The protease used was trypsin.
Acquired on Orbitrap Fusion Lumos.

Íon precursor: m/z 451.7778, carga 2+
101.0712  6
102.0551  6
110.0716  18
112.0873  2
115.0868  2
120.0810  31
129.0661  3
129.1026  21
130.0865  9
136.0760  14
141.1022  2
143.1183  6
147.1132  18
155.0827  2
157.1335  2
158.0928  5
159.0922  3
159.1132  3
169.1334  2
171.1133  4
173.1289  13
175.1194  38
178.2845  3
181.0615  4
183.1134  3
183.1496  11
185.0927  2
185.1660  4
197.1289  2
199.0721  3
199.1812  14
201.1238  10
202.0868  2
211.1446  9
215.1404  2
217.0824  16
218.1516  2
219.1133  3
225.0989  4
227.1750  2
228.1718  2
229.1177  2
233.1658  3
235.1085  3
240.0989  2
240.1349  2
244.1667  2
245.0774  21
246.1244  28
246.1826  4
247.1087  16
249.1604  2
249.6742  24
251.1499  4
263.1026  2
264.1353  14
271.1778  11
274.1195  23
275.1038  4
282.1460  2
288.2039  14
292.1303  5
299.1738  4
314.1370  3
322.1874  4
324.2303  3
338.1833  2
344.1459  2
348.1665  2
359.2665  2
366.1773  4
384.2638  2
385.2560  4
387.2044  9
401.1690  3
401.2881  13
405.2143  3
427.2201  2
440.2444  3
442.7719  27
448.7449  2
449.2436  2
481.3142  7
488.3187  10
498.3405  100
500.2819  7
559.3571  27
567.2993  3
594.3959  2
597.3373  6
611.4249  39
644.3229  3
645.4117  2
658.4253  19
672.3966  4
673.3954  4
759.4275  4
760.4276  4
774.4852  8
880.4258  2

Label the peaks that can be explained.
175.1194 y1, 288.2039 y2, 401.2881 y3, 498.3405 y4, 249.6742 y4^2, 611.4249 y5, 774.4852 y6, 292.1303 b2, 405.2143 b3, 158.0928 y1-NH3, 271.1778 y2-NH3, 384.2638 y3-NH3, 481.3142 y4-NH3, 594.3959 y5-NH3, 274.1195 b2-H2O, 275.1038 b2-NH3, 387.2044 b3-H2O, 597.3373 b5-H2O, 101.0712 a1, 264.1353 a2, 442.7719 prec-H2O^2, 183.1496 LP-CO internal, 199.1812 II-CO internal, 211.1446 LP internal, 227.1750 II internal, 324.2303 LPI internal, 112.0873 Imm-R-NH3, 136.0760 Imm-Y

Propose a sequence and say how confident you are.
- QYLPIIR | 99%

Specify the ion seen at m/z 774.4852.
m/z 774.4852 is due to y6, that is, the last 6 residues (YLPIIR), charge 1+.

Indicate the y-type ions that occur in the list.
y1, y2, y3, y4, y5 and y6.